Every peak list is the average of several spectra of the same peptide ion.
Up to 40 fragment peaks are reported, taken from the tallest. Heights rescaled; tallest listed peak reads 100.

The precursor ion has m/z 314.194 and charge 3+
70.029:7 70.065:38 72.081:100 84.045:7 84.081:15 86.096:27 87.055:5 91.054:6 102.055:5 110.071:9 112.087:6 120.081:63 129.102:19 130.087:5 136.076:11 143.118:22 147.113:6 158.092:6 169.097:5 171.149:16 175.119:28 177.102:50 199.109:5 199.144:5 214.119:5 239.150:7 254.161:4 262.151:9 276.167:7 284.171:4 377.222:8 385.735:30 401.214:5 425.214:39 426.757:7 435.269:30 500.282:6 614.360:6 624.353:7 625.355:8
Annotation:
* 70.065 = imm P
* 72.081 = imm V
* 84.045 = imm Q-NH3
* 86.096 = imm L/I
* 112.087 = imm R-NH3
* 143.118 = a2
* 158.092 = y1-NH3
* 175.119 = y1
* 254.161 = internal-RP
* 276.167 = y2
* 377.222 = y6-NH3^2
* 385.735 = y6^2
* 426.757 = y7-NH3^2
* 435.269 = y7^2
* 500.282 = y4-NH3
* 614.360 = y5
Peptide: AVRPQLTR
Estimated probability: 0.99
Molecular formula: C40H73N15O11
Calculated mass: 939.5614 Da
Backbone bonds with an ion: 5 of 7

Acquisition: Origin (species): Escherichia coli. Fragmentation: HCD.